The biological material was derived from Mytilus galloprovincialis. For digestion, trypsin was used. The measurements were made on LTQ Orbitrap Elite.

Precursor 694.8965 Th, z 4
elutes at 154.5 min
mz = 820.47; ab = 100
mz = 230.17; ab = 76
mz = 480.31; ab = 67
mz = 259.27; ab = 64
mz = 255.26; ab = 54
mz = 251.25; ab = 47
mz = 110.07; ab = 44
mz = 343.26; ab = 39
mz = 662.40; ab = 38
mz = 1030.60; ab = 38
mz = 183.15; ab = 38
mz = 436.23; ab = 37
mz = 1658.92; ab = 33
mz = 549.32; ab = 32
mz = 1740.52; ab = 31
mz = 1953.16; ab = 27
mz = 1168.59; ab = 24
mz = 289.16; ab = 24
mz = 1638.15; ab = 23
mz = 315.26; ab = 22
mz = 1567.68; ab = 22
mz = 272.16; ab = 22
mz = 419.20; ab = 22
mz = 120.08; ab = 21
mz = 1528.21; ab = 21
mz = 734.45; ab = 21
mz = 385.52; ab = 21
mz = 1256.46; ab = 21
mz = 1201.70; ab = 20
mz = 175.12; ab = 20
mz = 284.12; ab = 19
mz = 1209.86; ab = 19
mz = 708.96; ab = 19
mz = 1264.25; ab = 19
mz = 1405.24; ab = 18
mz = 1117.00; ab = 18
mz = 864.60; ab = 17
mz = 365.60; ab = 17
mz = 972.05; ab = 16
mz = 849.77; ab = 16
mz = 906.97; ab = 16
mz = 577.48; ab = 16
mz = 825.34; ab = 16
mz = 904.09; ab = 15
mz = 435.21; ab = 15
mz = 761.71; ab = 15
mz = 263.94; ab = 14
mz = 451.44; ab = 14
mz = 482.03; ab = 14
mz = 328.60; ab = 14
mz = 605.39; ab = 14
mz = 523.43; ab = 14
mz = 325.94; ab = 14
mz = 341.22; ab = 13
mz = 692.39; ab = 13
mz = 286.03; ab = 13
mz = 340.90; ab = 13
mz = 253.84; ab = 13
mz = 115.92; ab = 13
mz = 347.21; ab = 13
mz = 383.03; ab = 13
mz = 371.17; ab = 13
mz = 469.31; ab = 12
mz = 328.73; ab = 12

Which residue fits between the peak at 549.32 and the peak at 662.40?
The gap comes to 113.08. The residue that fits is leucine or isoleucine (L/I), residue mass 113.08.

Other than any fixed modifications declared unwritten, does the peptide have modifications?
Yes: a TMT 6/10/11-plex tag on the N-terminus and a TMT 6/10/11-plex tag on K7.

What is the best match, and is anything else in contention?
{"[TMT6plex]-IHPDWEK[TMT6plex]PEGVPISAIIFGGR": "99%"}

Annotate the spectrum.
110.07 -> imm. H, 120.08 -> imm. F, 175.12 -> y1, 230.17 -> intact tag, 272.16 -> ISA internal, 284.12 -> PEG internal, 289.16 -> y3, 315.26 -> a1, 343.26 -> b1, 419.20 -> y4-NH3, 436.23 -> y4, 480.31 -> b2, 549.32 -> y5, 662.40 -> y6, 692.39 -> b4, 820.47 -> y8, 1030.60 -> y10

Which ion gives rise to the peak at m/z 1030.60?
mz=1030.60; ion=y10; description=the last 10 residues (PISAIIFGGR), charge 1+

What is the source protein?
phosphoenolpyruvate carboxykinase (GTP) (MGAL_10B018446, A0A8B6CG53), residues 439 to 459.

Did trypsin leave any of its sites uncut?
No, none.